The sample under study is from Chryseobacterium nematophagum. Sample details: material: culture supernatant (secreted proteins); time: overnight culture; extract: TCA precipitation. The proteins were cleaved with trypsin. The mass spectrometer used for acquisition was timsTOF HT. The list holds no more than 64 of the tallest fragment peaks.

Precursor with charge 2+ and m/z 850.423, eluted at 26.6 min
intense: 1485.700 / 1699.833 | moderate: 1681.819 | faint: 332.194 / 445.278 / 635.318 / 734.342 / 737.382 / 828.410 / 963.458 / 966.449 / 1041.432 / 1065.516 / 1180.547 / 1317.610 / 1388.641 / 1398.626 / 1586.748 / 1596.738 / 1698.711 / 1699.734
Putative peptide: ITPAHDVNDYEIGQK
Estimated confidence: high, 99%
Could also be: nothing close
Mods: none | Explained intensity: 90% | Bond coverage: 10 of 14 | Source protein: Valine--tRNA ligase (valS, A0A3M7L923) | Species: Chryseobacterium nematophagum
Annotation:
332.194  y3
445.278  y4
737.382  y6
966.449  y8
1065.516  y9
1180.547  y10
1317.610  y11
1388.641  y12
1485.700  y13
1586.748  y14
635.318  b6
963.458  b9
734.342  y13-H2O 2+
1699.833  p